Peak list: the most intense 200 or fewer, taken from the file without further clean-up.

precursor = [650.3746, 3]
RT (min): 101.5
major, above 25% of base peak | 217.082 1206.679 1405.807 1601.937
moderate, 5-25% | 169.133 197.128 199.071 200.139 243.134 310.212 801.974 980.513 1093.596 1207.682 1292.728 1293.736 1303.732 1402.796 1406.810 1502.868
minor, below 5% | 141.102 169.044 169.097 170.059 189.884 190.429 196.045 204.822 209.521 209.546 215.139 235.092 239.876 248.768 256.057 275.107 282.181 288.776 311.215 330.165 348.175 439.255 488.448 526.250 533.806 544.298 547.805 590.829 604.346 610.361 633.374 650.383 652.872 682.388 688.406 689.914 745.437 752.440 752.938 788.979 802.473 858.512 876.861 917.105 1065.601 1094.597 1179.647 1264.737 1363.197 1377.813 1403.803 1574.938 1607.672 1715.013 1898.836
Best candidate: AKPALEDLRQGLLPVLES - 90%
Mods: none | Share of listed intensity explained: 63% | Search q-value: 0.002 | Source protein: Apolipoprotein A-I (APOA1, P02647) | Position in protein: 231-248 | Measured neutral mass: 1948.102 Da | Order not shown by the fragments: A1-K2, P3-E6, D7-G11, E17-S18
Ions assigned: 141.102 is PA-CO internal, 169.097 is PA internal, 169.133 is PV-CO internal, 197.128 is PV internal, 200.139 is b(2), 215.139 is LE-CO internal, 217.082 is y(2)-H2O, 235.092 is y(2), 243.134 is LE internal, 282.181 is PAL internal, 310.212 is LPV internal, 311.215 is LPV internal iso1, 330.165 is y(3)-H2O, 348.175 is y(3), 439.255 is PVLE internal, 526.250 is PALED internal, 544.298 is y(5), 610.361 is b(6), 1179.647 is b(11), 1264.737 is a(12), 1292.728 is b(12), 1293.736 is b(12) iso1, 1377.813 is a(13), 1405.807 is b(13), 1406.810 is b(13) iso1, 1502.868 is b(14), 1601.937 is b(15), 1715.013 is b(16)

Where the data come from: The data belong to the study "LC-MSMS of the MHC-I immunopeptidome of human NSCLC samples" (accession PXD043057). The sample originates from Homo sapiens. Conditions of this sample: material: lung tumor tissue; clinical group: non-small cell lung carcinoma; extract: MHC class I immunoprecipitation (W6/32), eluted peptides. Enzyme field: none; sample not digested. Recorded on orbitrap.